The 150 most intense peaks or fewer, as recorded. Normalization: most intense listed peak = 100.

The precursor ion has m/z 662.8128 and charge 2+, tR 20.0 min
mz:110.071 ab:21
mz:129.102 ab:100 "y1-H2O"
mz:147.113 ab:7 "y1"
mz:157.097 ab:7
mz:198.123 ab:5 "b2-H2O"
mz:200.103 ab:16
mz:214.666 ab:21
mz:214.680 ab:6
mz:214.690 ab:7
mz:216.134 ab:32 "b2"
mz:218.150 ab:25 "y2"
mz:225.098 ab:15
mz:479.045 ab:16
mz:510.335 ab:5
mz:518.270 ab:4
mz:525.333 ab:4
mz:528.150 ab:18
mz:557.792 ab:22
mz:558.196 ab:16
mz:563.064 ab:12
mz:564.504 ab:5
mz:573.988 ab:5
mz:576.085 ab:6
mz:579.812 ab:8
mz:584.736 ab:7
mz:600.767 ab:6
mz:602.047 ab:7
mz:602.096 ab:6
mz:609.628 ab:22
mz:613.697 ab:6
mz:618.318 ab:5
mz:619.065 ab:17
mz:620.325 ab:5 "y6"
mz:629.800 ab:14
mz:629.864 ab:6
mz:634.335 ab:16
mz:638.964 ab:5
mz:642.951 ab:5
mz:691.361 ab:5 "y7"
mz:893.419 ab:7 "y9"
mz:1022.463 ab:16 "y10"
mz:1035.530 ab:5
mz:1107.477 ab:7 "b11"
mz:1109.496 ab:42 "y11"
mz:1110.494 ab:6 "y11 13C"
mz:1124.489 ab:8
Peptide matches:
#1 SKSESDASSLDAK	near certain
Modifications: none
Molecular formula: C52H89N15O25
Theoretical neutral mass: 1323.6154 Da
Precursor mass error: -3.3 ppm
Explained intensity: 42%
Bond coverage: 7 of 12
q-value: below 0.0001
Protein match: Ankyrin-2 (Ank2, Q8C8R3)
Residues: 3341-3353
Species: Mus musculus
Measured neutral mass: 1323.611 Da

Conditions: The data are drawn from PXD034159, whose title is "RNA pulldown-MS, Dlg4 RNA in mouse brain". Organism(s): Mus musculus. The sample was digested using trypsin. Recorded on Q Exactive HF.